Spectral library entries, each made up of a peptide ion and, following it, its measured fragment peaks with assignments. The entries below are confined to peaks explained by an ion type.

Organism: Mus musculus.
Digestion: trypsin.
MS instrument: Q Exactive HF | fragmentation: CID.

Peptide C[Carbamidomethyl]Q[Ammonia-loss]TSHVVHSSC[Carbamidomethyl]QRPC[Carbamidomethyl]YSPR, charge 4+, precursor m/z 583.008
mz[272.0722]=219 b2
mz[324.1648]=69 internal-SHV
mz[423.2355]=63 internal-SHVV
mz[459.2181]=97 y7-H2O²⁺
mz[597.2037]=257 b5
mz[612.2776]=53 y9²⁺
mz[679.2435]=59 b6-NH3
mz[690.3082]=54 y11-H2O²⁺
mz[696.2795]=468 b6
mz[699.3065]=452 y11²⁺
mz[762.3198]=71 y6-NH3
mz[777.3334]=53 b7-H2O
mz[778.3212]=70 b7-NH3
mz[779.3508]=354 y6
mz[795.3456]=600 b7
mz[808.8554]=57 y13-NH3²⁺
mz[917.4322]=131 y7-H2O
mz[1063.5171]=111 y8
mz[1310.5697]=598 y10
mz[1380.5809]=79 y11-NH3
mz[1516.6431]=173 y12-H2O
mz[1534.6636]=999 y12
mz[1633.7289]=576 y13
mz[1732.8019]=424 y14
mz[1956.8845]=194 y16
mz[2057.9351]=197 y17
mz[2328.9932]=448 precursor
Confidence: fairly confident, 90%